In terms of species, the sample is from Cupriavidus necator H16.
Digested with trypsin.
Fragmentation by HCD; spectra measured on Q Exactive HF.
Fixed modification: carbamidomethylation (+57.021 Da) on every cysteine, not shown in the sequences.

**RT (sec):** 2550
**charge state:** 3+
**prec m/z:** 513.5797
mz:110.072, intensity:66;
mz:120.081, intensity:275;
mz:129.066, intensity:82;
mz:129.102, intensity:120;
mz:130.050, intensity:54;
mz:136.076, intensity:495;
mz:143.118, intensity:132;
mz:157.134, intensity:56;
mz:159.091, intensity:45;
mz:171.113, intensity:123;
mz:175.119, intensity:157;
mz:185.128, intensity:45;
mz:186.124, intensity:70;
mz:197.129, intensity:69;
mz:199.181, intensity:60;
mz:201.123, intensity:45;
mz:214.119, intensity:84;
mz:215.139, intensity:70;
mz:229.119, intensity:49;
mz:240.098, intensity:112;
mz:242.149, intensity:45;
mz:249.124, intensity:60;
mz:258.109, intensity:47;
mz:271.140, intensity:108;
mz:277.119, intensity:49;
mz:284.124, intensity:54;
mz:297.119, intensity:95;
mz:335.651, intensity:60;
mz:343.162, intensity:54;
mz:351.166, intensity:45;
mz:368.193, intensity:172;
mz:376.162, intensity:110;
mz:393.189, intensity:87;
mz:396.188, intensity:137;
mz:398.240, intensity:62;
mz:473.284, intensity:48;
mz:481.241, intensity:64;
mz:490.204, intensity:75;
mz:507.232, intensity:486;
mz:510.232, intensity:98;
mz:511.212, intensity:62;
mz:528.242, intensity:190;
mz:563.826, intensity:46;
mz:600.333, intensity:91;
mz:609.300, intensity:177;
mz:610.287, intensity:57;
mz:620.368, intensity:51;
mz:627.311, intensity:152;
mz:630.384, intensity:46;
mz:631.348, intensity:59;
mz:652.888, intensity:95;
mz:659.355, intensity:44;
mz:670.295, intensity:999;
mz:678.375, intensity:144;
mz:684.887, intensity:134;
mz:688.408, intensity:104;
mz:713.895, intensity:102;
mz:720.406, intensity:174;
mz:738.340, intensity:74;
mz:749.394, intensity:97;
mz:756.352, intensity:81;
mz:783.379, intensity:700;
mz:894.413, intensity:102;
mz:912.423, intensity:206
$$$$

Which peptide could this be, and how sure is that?
EQGVNVEIYNW[Dioxidation]R
Reliability: 90%
Runners-up: none close

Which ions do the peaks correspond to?
y4 670.295
y5 783.379
immonium Y 136.076
y3 507.232
y6 912.423
b5 528.242
b6-H2O 609.300
y1 175.119
b6 627.311
b4-H2O 396.188
b2-H2O 240.098
y2-NH3 376.162
internal GVN 271.140
y6-H2O 894.413
b5-H2O 510.232
b3-H2O 297.119
y2 393.189
internal VN 214.119
b7 756.352
y3-NH3 490.204
b7-H2O 738.340
internal VN-CO 186.124
b5-NH3 511.212
y4++ 335.651
b6-NH3 610.287
internal NVE 343.162
internal VE 229.119
b2 258.109
internal VE-CO 201.123
immonium W 159.091

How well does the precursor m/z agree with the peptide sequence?
The calculated value is m/z 513.5793, and the resulting error is +0.7 ppm.